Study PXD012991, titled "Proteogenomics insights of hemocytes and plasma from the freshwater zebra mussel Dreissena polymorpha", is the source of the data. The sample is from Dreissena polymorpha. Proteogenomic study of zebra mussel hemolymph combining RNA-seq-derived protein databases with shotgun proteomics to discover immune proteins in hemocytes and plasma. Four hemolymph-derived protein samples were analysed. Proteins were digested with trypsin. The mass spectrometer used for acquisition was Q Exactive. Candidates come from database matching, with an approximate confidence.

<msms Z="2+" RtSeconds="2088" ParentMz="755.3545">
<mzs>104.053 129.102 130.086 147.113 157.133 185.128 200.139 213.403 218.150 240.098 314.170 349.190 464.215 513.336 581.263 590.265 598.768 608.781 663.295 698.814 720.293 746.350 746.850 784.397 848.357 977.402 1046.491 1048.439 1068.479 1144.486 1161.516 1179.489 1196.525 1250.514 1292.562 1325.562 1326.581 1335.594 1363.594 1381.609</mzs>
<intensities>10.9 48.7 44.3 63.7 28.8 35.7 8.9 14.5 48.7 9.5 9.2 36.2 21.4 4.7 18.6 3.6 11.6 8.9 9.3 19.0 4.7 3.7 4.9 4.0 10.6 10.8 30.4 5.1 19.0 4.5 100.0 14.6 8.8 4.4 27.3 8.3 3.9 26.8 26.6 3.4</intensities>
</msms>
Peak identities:
y1	147.113
y2	218.150
y3	349.190
y4	464.215
y9	1068.479
y10	1196.525
y10^2	598.768
y11^2	663.295
y12^2	698.814
b2	185.128
b3	314.170
b7	784.397
b9	1046.491
b10	1161.516
b10^2	581.263
b11	1292.562
b12	1363.594
y1-18	129.102
y1-17	130.086
y2-18	200.139
y10-17^2	590.265
b10-17	1144.486
a2	157.133
a12	1335.594
p-18^2	746.350
p-17^2	746.850
imm. M	104.053
Rank 1: LAEQGERFDDMAK
Assignment confidence: 99%
Molecular formula: C63H100N18O23S
Precursor mass error: +1.0 ppm
Share of listed intensity explained: 87%
Backbone bonds with an ion: 9 of 12
Source protein: 14-3-3 domain-containing protein (DPMN_189858, A0A9D4IB75)
Protein's organism: Dreissena polymorpha
Neutral mass: 1508.694 Da